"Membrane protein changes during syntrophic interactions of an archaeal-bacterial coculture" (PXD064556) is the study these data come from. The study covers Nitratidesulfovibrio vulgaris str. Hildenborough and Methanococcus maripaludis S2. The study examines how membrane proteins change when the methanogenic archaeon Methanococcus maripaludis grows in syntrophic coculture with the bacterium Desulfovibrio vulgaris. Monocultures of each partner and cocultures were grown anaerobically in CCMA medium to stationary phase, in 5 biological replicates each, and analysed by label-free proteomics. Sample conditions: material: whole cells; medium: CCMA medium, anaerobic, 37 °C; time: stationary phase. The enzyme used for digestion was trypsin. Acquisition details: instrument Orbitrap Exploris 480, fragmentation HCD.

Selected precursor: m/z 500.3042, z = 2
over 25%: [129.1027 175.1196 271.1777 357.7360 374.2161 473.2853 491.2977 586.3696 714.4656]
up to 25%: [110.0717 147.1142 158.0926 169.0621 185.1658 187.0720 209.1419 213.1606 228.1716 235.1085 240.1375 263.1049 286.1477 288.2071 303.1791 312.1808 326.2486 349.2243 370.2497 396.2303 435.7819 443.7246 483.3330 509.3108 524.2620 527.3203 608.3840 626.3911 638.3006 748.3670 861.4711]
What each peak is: y1 +R 175.1196; y3 +AG 303.1791; y4 +A 374.2161; y5 +V 473.2853; y6 +L 586.3696; y7 +K 714.4656; y7²⁺ 357.7360; y9²⁺ +GV 435.7819; b2 +EG 187.0720; b5 +VKL 527.3203; b6 +V 626.3911; y1-NH3 158.0926; y7-NH3²⁺ 349.2243; b2-H2O 169.0621; b4-H2O 396.2303; b5-H2O 509.3108; b6-H2O 608.3840; prec-H2O²⁺ 491.2977; internal-LV-CO 185.1658; internal-LV 213.1606; internal-VK 228.1716
Suggested sequence: EGVKLVAAGR (99%)
Modified residues: none
Chemical formula: C43H78N14O13
Calculated mass: 998.5873 Da
Error: +6.6 ppm
Share of listed intensity explained: 71%
Bonds covered: 8 of 9
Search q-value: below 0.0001
Protein: Chaperonin GroEL (groEL, Q72AL6)
Location: 102-111
Neutral mass: 998.594 Da
Order not shown by the fragments: A8-G9